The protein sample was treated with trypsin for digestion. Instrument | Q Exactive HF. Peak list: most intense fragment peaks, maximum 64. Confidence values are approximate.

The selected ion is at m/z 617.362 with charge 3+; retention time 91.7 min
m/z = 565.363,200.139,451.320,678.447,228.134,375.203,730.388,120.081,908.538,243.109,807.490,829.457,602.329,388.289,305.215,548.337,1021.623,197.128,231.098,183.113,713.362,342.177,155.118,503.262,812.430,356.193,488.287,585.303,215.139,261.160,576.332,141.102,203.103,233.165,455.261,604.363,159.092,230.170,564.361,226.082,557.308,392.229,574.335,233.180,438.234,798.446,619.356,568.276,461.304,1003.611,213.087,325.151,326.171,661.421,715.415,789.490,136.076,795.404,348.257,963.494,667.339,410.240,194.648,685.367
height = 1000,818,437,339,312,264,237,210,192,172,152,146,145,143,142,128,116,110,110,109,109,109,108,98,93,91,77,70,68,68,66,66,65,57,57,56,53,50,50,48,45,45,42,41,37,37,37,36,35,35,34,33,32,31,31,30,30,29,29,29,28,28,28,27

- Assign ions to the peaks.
  451.320 (y1 +K(tmtpro)) | 565.363 (y2 +N) | 678.447 (y3 +I) | 807.490 (y4 +E) | 908.538 (y5 +T) | 1021.623 (y6 +L) | 228.134 (b2 +NI) | 375.203 (b3 +F) | 488.287 (b4 +L) | 602.329 (b5 +N) | 730.388 (b6 +Q) | 829.457 (b7 +V) | 548.337 (y2-NH3) | 661.421 (y3-NH3) | 1003.611 (y6-H2O) | 585.303 (b5-NH3) | 713.362 (b6-NH3) | 812.430 (b7-NH3) | 200.139 (a2) | 574.335 (a5) | 197.128 (int. LT-H2O) | 203.103 (int. TE-CO) | 213.087 (int. TE-H2O) | 215.139 (int. LT) | 231.098 (int. TE) | 233.165 (int. IF-CO) | 243.109 (int. NQ) | 261.160 (int. IF) | 342.177 (int. NQV) | 356.193 (int. LNQ) | 455.261 (int. LNQV) | 503.262 (int. FLNQ) | 120.081 (imm(F)) | 305.215 (intact tag)

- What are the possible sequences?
  NIFLNQVLTEINK(tmtpro)
Probability correct: 0.99

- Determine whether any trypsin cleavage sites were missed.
  None were missed.